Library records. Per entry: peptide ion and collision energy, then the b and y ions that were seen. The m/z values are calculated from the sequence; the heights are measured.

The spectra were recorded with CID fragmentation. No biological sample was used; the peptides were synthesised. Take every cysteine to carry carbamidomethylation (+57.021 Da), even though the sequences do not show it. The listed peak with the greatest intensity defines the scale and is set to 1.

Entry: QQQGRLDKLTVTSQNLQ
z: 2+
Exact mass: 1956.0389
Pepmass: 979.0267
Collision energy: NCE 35
905.99 / 1.00 "b16^2"
826.42 / 0.82 "b7"
1131.64 / 0.66 "y10"
1267.71 / 0.65 "b11"
690.34 / 0.44 "y6"
1067.60 / 0.32 "b9"
849.45 / 0.31 "b15^2"
890.46 / 0.29 "y8"
954.51 / 0.22 "b8"
789.41 / 0.19 "y7"
792.43 / 0.18 "b14^2"
1168.64 / 0.15 "b10"
589.29 / 0.13 "y5"
850.97 / 0.13 "y15^2"
1368.76 / 0.13 "b12"
1246.66 / 0.10 "y11"
711.39 / 0.09 "b6"
1003.54 / 0.09 "y9"
502.26 / 0.07 "y4"
786.94 / 0.07 "y14^2"
915.00 / 0.07 "y16^2"
598.31 / 0.06 "b5"
758.43 / 0.06 "y13^2"
1359.75 / 0.06 "y12"
1572.87 / 0.06 "y14"
728.40 / 0.04 "b13^2"
1583.85 / 0.04 "b14"
374.20 / 0.03 "y3"
684.88 / 0.03 "b12^2"
1455.79 / 0.03 "b13"
1700.93 / 0.01 "y15"

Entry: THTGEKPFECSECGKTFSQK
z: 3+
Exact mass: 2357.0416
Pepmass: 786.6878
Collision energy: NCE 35
1060.47 / 1.00 "y18^2"
1009.95 / 0.68 "y17^2"
852.87 / 0.21 "y14^2"
916.92 / 0.19 "y15^2"
1106.48 / 0.19 "b19^2"
751.37 / 0.13 "b7"
1042.45 / 0.11 "b18^2"
239.11 / 0.10 "b2"
955.47 / 0.10 "y8"
666.29 / 0.09 "y11^2"
514.25 / 0.08 "b9^2"
730.81 / 0.07 "y12^2"
526.23 / 0.06 "b5"
610.32 / 0.06 "y5"
654.32 / 0.06 "b6"
702.30 / 0.06 "b12^2"
795.44 / 0.06 "y7"
340.16 / 0.05 "b3"
478.24 / 0.05 "y8^2"
509.27 / 0.05 "y4"
586.27 / 0.05 "y10^2"
874.87 / 0.05 "b15^2"
1084.51 / 0.05 "y9"
1171.54 / 0.05 "y10"
738.41 / 0.04 "y6"
925.40 / 0.04 "b16^2"
981.44 / 0.04 "y16^2"
542.76 / 0.03 "y9^2"
594.26 / 0.03 "b10^2"
637.78 / 0.03 "b11^2"
804.35 / 0.03 "y13^2"
998.93 / 0.03 "b17^2"
1027.48 / 0.03 "b9"
1187.52 / 0.03 "b10"
362.20 / 0.02 "y3"
810.82 / 0.02 "b14^2"
898.44 / 0.02 "b8"
1331.57 / 0.02 "y11"
1403.59 / 0.02 "b12"
275.17 / 0.01 "y2"
449.72 / 0.01 "b8^2"

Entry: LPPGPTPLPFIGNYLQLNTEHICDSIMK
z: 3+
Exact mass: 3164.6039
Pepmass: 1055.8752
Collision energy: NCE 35
1018.48 / 1.00 "y17^2"
1478.24 / 1.00 "y26^2"
1302.15 / 0.16 "y22^2"
1344.68 / 0.11 "b24^2"
1401.20 / 0.11 "y24^2"
1197.09 / 0.08 "y20^2"
1429.71 / 0.08 "y25^2"
478.27 / 0.06 "y4"
1003.47 / 0.05 "y8"
1150.61 / 0.05 "b21^2"
1347.60 / 0.05 "y11"
753.33 / 0.04 "y6"
1207.15 / 0.04 "b22^2"
1444.74 / 0.04 "b26^2"
1460.69 / 0.04 "y12"
1510.26 / 0.04 "b27^2"
563.32 / 0.03 "b6"
773.46 / 0.03 "b8"
866.41 / 0.03 "y7"
1130.66 / 0.03 "b11"
1352.68 / 0.03 "y23^2"
1388.19 / 0.03 "b25^2"
730.85 / 0.02 "y12^2"
989.97 / 0.02 "y16^2"
1132.51 / 0.02 "y9"
1233.56 / 0.02 "y10"
1464.79 / 0.02 "b14"
1588.75 / 0.02 "y13"
870.51 / 0.01 "b9"
932.95 / 0.01 "y15^2"
1148.56 / 0.01 "y19^2"
1287.16 / 0.01 "b23^2"

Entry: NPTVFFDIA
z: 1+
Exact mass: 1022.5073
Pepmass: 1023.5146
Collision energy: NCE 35
934.47 / 1.00 "b8"
821.38 / 0.30 "b7"
706.36 / 0.10 "b6"
559.29 / 0.07 "b5"
909.47 / 0.05 "y8"
612.30 / 0.04 "y5"
412.22 / 0.03 "b4"
711.37 / 0.02 "y6"
812.42 / 0.01 "y7"